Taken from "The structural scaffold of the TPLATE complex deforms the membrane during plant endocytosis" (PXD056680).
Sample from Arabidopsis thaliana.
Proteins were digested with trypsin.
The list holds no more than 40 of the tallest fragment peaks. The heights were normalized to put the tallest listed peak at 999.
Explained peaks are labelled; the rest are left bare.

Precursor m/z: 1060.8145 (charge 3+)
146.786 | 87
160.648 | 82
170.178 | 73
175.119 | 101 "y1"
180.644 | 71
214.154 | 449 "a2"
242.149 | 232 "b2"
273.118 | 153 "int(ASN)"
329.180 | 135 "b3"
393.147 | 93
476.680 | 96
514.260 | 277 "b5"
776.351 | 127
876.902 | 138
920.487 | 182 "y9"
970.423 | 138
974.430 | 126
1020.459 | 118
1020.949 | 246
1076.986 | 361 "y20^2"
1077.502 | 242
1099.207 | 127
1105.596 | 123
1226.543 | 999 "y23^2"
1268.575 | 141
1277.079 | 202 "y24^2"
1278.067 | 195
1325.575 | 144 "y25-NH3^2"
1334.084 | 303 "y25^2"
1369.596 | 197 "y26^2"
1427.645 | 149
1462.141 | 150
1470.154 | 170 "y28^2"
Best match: [Carbamidomethyl]-LASNANTPSDITGESDDDREDIFAAANSAR
Reliability: tentative, 40%
Measured neutral mass: 3179.422 Da